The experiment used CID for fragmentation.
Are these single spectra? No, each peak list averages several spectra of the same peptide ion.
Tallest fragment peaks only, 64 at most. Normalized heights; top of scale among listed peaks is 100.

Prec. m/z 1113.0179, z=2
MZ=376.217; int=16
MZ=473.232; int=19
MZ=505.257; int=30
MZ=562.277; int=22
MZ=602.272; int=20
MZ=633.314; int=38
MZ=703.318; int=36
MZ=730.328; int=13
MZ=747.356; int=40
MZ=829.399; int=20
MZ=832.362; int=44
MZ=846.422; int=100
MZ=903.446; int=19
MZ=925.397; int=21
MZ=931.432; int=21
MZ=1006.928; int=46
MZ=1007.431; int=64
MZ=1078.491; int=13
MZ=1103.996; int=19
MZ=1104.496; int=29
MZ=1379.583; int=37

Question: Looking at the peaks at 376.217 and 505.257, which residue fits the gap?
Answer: The match is glutamate (E): gap 129.040, residue mass 129.043.

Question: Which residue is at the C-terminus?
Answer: K, lysine.

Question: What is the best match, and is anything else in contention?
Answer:
#1 LVYEGANVGDEFVETEYYK - 0.99

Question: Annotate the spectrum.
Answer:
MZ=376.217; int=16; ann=b3
MZ=473.232; int=19; ann=y3
MZ=505.257; int=30; ann=b4
MZ=562.277; int=22; ann=b5
MZ=602.272; int=20; ann=y4
MZ=633.314; int=38; ann=b6
MZ=703.318; int=36; ann=y5
MZ=730.328; int=13; ann=b7-NH3
MZ=747.356; int=40; ann=b7
MZ=829.399; int=20; ann=b8-NH3
MZ=832.362; int=44; ann=y6
MZ=846.422; int=100; ann=b8
MZ=903.446; int=19; ann=b9
MZ=925.397; int=21; ann=y16++
MZ=931.432; int=21; ann=y7
MZ=1006.928; int=46; ann=y17++
MZ=1007.431; int=64; ann=y17++ isotope
MZ=1078.491; int=13; ann=y8
MZ=1103.996; int=19; ann=precursor-H2O++
MZ=1104.496; int=29; ann=precursor-NH3++
MZ=1379.583; int=37; ann=y11

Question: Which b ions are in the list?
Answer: b3, b4, b5, b6, b7, b8 and b9.

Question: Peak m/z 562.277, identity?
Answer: That peak, m/z 562.277, is b5: the first 5 residues (LVYEG), charge 1+.

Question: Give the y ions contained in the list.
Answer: y3, y4, y5, y6, y7, y8, y11, y16 and y17.

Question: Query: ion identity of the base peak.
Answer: The peak at m/z 846.422 is assigned to b8, which represents the first 8 residues (LVYEGANV), charge 1+.